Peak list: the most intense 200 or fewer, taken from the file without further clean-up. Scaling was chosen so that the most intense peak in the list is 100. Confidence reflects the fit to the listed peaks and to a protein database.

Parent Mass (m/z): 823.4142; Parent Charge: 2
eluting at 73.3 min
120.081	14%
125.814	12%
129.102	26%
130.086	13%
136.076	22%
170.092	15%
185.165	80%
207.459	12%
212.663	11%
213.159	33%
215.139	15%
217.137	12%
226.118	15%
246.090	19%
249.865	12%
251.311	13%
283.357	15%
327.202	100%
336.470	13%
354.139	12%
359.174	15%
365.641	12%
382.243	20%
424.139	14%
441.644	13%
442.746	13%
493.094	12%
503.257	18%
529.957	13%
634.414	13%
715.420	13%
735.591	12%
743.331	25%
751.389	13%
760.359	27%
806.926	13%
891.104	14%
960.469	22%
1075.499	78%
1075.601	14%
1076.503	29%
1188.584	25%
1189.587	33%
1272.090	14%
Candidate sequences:
* LVNMLDTVQENQNK - 99%
Chemical formula: C68H116N20O25S; Monoisotopic mass: 1644.8141 Da; Precursor mass error: -0.2 ppm; Share of listed intensity explained: 58%; Backbone bonds with an ion: 7 of 13; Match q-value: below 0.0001; Species: Dicentrarchus labrax
Fragment annotation: 129.102 = y1-H2O, 130.086 = y1-NH3, 185.165 = a2, 213.159 = b2, 246.090 = int NM, 327.202 = b3, 359.174 = int NML, 503.257 = y4, 743.331 = y6-NH3, 760.359 = y6, 960.469 = y8, 1075.499 = y9, 1076.503 = y9 M+1, 1188.584 = y10, 1189.587 = y10 M+1

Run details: Sample species: Dicentrarchus labrax. Recorded for this sample: material: liver; time: 85 days of feeding. For digestion, trypsin was used. Note that the instrument was Q Exactive.